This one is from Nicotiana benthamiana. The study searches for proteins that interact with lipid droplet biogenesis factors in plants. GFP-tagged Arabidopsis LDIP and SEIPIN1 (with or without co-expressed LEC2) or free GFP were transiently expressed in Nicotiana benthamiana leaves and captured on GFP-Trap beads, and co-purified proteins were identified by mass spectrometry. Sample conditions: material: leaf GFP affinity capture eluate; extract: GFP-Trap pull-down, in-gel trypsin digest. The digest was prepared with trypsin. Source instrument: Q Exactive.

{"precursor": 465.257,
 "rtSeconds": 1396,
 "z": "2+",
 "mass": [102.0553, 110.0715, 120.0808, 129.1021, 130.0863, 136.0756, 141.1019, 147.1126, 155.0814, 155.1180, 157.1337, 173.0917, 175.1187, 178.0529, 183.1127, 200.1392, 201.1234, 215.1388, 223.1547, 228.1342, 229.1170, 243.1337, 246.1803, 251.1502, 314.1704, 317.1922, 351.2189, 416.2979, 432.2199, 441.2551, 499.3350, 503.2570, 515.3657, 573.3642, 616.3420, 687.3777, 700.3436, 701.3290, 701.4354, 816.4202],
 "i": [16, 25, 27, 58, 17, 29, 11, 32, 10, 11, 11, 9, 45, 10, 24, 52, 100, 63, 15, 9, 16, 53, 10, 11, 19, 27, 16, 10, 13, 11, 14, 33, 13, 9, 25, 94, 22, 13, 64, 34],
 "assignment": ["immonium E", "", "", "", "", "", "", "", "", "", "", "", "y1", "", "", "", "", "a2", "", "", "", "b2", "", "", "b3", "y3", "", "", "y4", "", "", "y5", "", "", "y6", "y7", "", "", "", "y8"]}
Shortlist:
1. IEALADAAR | firm
PTMs: none; Chemical formula: C39H68N12O14; Backbone bonds with an ion: 7 of 8; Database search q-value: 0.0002; Order taken from the database: none